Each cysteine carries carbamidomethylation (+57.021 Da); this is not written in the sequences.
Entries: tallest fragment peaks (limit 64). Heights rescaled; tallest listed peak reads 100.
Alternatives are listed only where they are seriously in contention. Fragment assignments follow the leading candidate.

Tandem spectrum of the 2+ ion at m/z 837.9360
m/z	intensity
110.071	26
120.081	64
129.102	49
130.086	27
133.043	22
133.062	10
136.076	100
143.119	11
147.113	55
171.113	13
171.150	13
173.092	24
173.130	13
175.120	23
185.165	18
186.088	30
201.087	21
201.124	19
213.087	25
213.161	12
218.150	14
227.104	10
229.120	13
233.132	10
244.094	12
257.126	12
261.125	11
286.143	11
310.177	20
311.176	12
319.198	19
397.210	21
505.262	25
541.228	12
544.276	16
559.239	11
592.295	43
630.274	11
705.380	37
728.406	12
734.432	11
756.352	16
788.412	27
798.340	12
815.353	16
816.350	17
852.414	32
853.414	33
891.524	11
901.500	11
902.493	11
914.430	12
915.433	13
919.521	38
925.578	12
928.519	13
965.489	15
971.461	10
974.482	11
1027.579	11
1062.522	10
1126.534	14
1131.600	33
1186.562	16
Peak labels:
* 120.08 = imm. F
* 129.10 = y1-H2O
* 130.09 = y1-NH3
* 136.08 = imm. Y
* 147.11 = y1
* 310.18 = y2
* 397.21 = y3
* 544.28 = y4
* 592.30 = y10-H2O++
* 734.43 = b6
* 756.35 = y6
* 891.52 = a8
* 901.50 = b8-H2O
* 902.49 = b8-NH3
* 919.52 = b8
* 1131.60 = b10
Assignment: RGLFLFGQPDFSYK [90%]
Formula: C81H115N19O20 | Precursor mass error: +0.5 ppm | Bonds covered: 6 of 13 | Taxon: Homo sapiens | Cleavage: one end was not made by the enzyme

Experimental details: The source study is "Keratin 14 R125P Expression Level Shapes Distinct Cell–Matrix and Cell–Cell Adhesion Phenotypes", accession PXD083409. This one is from Homo sapiens. Sample details: material: integrin adhesion complexes from keratinocytes; time: 72 h culture; extract: DTBP-crosslinked integrin adhesion complex isolation, in-gel trypsin digestion. Proteolytic enzyme: trypsin. The peptides were measured on Q Exactive HF.